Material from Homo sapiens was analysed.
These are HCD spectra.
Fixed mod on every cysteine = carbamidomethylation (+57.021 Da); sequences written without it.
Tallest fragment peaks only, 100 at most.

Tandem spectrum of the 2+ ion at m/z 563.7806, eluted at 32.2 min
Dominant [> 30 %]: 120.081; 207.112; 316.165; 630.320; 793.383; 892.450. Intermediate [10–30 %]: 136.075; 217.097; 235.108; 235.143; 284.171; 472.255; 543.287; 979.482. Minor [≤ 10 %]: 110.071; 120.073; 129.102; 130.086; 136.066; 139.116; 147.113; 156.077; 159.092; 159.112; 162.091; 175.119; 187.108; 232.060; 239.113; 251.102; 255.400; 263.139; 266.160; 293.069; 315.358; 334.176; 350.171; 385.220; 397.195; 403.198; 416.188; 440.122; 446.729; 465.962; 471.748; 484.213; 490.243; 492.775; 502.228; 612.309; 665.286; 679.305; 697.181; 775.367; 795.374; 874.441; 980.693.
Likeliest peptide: FSVYSASTHK
Confidence: 0.99
Elemental formula: C51H75N13O16 | Calculated mass: 1125.5455 Da | Error: +1.0 ppm | Share of listed intensity explained: 88% | Cleavages seen: 9 of 9 | Observed mass: 1125.547 Da | Order not fixed by the main ion series: none
Identified fragments:
m/z 793.383: y7
m/z 630.320: y6
m/z 120.081: imm. F
m/z 316.165: b3-H2O
m/z 892.450: y8
m/z 207.112: a2
m/z 235.108: b2
m/z 543.287: y5
m/z 217.097: b2-H2O
m/z 979.482: y9
m/z 284.171: y2
m/z 472.255: y4
m/z 136.075: imm. Y
m/z 612.309: y6-H2O
m/z 775.367: y7-H2O
m/z 446.729: y8++
m/z 159.112: int. SV-CO
m/z 266.160: y2-H2O
m/z 110.071: imm. H
m/z 874.441: y8-H2O
m/z 334.176: b3
m/z 385.220: y3
m/z 397.195: y7++
m/z 147.113: y1
m/z 490.243: y9++
m/z 187.108: int. SV
m/z 263.139: y5-H2O++
m/z 350.171: int. SVY
m/z 239.113: int. TH
m/z 251.102: int. YS
m/z 129.102: y1-H2O
m/z 130.086: y1-NH3